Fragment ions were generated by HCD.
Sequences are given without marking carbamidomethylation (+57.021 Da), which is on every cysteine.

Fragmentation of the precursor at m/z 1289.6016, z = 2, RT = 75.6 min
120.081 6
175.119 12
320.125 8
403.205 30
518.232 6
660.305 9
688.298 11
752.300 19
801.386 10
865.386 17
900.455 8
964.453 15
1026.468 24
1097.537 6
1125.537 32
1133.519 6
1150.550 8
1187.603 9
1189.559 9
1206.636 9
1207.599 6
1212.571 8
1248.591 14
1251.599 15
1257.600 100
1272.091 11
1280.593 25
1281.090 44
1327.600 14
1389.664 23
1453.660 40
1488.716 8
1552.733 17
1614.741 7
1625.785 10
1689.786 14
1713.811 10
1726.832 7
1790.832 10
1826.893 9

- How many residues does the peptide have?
  Residues: 23.

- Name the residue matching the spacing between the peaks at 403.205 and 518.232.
  The step is 115.027; aspartate (D) has residue mass 115.027 and matches it.

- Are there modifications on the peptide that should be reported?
  Yes, it bears oxidation on M19.

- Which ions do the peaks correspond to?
    175.119 y1 +R
  403.205 y3 +NN
  518.232 y4 +D
  752.300 y6 +SM[Oxidation]
  865.386 y7 +L
  964.453 y8 +V
  1150.550 y10 +SV
  1251.599 y11 +T
  1453.660 y13 +SD
  1552.733 y14 +V
  1689.786 y15 +H
  1790.832 y16 +T
  1189.559 y21++
  660.305 b6
  1026.468 b9 +QTH
  1125.537 b10 +V
  1212.571 b11 +S
  1327.600 b12 +D
  1614.741 b15 +TSV
  1713.811 b16 +V
  1826.893 b17 +L
  688.298 y6-CH4SO
  801.386 y7-CH4SO
  900.455 y8-CH4SO
  1133.519 y10-NH3
  1187.603 y11-CH4SO
  1389.664 y13-CH4SO
  1625.785 y15-CH4SO
  1726.832 y16-CH4SO
  1097.537 a10
  1257.600 precursor-CH4SO++
  1280.593 precursor-H2O++
  1281.090 precursor-NH3++

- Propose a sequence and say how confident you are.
  AELSQMQTHVSDTSVVLSM[Oxidation]DNNR
How sure: 0.99

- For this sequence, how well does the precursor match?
  The calculated m/z comes out at 1289.5972, for an error of +3.4 ppm.

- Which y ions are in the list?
  y1, y3, y4, y6, y7, y8, y10, y11, y13, y14, y15, y16 and y21.

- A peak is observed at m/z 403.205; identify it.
  For m/z 403.205, the assignment is y3: the last 3 residues (NNR), charge 1+.

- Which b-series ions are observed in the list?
  b6, b9, b10, b11, b12, b15, b16 and b17.